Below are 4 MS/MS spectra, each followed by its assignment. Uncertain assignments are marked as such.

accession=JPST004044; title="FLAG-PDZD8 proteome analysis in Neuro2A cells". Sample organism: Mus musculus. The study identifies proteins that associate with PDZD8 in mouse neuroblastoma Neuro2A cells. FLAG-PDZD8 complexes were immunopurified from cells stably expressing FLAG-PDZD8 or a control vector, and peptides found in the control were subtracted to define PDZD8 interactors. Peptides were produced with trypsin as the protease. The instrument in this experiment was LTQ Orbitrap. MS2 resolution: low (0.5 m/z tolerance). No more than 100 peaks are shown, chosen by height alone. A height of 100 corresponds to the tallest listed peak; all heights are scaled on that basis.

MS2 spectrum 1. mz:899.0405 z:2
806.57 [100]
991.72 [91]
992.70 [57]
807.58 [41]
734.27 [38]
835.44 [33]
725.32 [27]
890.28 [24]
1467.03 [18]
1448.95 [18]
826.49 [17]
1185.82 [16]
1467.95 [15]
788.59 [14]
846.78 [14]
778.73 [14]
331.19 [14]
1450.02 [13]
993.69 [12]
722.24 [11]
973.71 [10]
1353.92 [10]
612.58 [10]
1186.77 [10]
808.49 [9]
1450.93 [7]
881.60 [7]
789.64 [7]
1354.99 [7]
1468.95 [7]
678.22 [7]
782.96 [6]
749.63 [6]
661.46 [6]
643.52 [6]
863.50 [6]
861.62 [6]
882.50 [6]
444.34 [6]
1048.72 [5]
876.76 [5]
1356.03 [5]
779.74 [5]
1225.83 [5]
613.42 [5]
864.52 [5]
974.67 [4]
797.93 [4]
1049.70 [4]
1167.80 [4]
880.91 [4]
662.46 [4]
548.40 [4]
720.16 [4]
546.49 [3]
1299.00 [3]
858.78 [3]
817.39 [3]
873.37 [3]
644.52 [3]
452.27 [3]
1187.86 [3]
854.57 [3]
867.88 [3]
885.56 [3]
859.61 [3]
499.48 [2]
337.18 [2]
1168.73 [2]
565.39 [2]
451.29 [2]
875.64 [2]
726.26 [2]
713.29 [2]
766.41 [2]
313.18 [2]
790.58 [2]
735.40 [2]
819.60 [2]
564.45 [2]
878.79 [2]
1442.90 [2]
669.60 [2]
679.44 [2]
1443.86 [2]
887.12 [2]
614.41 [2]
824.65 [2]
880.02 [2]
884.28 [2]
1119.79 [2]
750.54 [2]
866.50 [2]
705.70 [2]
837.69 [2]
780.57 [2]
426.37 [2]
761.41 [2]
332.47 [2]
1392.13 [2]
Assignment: KLISGIH[Carbamidomethyl]PPPQKLPSK
Conf.: moderate, 75%
Alternative assignments: other (very low, 25%)
Fragment annotation:
mz,ion
331.19,y3
444.34,y4
499.48,b5
612.58,b6
613.42,b6 isotope
722.24,y13^2+
734.27,b13^2+
778.73,y14^2+ or a7
788.59,b7-H2O
806.57,b7
807.58,b7 isotope
835.44,y15^2+
875.64,a8
885.56,b8-H2O
890.28,precursor-H2O^2+
973.71,y9-H2O
991.72,y9
992.70,y9 isotope
1167.80,y10-H2O
1185.82,y10
1186.77,y10 isotope
1225.83,b11
1299.00,y11
1353.92,b12
1354.99,b12 isotope
1442.90,y13
1443.86,y13 isotope
1448.95,b13-H2O
1450.02,b13-H2O isotope
1467.03,b13
1467.95,b13 isotope

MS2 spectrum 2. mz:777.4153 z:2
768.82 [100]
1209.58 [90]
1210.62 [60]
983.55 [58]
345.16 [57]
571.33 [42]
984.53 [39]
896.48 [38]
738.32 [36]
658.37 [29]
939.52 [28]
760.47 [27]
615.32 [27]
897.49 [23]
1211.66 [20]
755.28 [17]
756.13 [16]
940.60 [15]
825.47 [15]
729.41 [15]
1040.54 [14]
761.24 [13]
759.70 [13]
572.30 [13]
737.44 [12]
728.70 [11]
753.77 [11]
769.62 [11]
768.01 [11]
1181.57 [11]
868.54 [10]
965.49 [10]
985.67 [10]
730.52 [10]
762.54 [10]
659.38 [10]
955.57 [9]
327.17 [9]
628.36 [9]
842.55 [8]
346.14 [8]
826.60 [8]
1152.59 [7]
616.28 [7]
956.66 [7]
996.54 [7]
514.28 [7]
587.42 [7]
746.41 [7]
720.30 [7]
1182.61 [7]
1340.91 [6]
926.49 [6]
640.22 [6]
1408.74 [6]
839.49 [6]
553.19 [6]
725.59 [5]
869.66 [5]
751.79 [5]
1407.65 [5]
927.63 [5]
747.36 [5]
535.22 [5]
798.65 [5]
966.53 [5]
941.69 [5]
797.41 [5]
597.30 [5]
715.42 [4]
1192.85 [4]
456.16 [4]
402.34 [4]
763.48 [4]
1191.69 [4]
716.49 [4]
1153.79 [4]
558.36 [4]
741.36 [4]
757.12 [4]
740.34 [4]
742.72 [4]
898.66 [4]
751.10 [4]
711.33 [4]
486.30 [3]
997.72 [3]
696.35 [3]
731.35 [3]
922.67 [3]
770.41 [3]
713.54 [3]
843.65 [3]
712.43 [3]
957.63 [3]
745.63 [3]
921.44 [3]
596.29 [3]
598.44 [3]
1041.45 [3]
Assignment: [Carbamidomethyl]-RNSVTPLASPEPTK
Conf.: moderate, 75%
Alternative assignments: other (very low, 25%)
Fragment annotation:
mz,ion
327.17,y3-H2O
345.16,y3
456.16,y4-H2O
486.30,a4
514.28,b4
571.33,y5
572.30,y5 isotope
587.42,a5
597.30,b5-H2O
615.32,b5
616.28,b5 isotope
658.37,y6
659.38,y6 isotope
711.33,y7-H2O
729.41,y7
768.82,precursor-H2O^2+
825.47,b7
826.60,b7 isotope
842.55,y8
843.65,y8 isotope
868.54,a8
896.48,b8
897.49,b8 isotope
921.44,y9-H2O
939.52,y9
940.60,y9 isotope
955.57,a9
965.49,b9-H2O
983.55,b9
984.53,b9 isotope
1040.54,y10
1041.45,y10 isotope
1191.69,b11-H2O
1209.58,b11
1210.62,b11 isotope
1407.65,b13
1408.74,b13 isotope

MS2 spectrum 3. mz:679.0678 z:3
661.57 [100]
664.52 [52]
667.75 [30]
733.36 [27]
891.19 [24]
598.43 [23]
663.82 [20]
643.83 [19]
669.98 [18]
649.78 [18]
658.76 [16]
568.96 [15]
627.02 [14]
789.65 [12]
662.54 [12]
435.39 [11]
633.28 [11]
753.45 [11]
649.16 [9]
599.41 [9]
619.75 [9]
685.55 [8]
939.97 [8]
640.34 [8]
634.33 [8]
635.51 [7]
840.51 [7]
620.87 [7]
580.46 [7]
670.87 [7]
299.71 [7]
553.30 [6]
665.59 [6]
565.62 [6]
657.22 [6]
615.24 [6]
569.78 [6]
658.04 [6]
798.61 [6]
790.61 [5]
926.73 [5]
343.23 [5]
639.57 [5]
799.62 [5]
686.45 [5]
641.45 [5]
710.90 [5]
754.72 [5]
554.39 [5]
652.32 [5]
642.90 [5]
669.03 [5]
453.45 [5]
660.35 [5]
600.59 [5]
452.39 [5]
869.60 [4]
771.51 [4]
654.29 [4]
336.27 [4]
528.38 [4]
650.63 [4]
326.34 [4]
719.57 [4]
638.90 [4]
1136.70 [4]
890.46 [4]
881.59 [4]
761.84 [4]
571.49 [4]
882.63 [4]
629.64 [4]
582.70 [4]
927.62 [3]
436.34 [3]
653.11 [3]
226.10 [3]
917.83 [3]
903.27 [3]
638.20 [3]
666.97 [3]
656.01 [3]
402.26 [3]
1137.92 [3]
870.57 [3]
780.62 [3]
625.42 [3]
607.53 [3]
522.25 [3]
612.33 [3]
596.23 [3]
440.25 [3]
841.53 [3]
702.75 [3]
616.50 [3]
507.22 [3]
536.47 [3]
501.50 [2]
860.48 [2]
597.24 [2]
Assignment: [Carbamidomethyl]-TPTTLSIKPLGAISPVLNR
Conf.: moderate, 75%
Alternative assignments: other (very low, 25%)
Fragment annotation:
mz,ion
402.26,y3
435.39,y8^2+
501.50,y4
568.96,y11^2+
571.49,b5
598.43,y5
599.41,y5 isotope
619.75,b12^2+
633.28,y12^2+
640.34,b6-H2O
685.55,y6
733.36,y14^2+
753.45,b7-H2O
771.51,b7
789.65,y15^2+
798.61,y7
869.60,y8
870.57,y8 isotope
926.73,y9
927.62,y9 isotope
1136.70,y11

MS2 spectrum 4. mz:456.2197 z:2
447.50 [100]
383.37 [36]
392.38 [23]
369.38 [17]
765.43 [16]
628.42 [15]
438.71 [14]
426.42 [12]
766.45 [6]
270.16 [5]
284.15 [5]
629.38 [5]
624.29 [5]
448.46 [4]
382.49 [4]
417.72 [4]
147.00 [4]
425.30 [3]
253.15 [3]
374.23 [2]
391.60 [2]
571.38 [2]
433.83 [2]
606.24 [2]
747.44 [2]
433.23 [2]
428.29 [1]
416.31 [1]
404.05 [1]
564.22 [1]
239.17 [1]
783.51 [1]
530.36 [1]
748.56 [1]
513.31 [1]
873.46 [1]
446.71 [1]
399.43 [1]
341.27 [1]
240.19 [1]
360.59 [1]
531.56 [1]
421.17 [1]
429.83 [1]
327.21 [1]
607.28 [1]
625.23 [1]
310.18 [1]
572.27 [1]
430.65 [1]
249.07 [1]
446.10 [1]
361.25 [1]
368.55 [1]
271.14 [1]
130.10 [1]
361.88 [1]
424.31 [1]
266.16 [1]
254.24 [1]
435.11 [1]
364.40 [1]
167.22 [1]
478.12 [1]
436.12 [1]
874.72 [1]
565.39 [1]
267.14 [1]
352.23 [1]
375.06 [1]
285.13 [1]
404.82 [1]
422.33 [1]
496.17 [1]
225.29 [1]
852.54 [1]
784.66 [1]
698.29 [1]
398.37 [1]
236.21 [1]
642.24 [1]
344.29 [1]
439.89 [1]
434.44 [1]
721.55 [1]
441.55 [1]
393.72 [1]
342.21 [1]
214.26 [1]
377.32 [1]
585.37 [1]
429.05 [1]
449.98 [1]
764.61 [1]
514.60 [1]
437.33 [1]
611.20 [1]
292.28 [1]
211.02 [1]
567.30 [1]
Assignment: RIEGD[Carbamidomethyl]HQ
Conf.: very low, 25%
Alternative assignments: RIE[Carbamidomethyl]GDHQ (very low, 10%); RIEGDH[Carbamidomethyl]Q (very low, 10%); other (low, 55%)
These differ only in where the modification sits.
Fragment annotation (best match):
mz,ion
147.00,y1
253.15,b2-NH3
270.16,b2
284.15,y2
369.38,y6-H2O^2+
383.37,b6^2+
447.50,precursor-H2O^2+
624.29,y5-H2O
625.23,y5-H2O isotope
628.42,b5
629.38,b5 isotope
765.43,b6
766.45,b6 isotope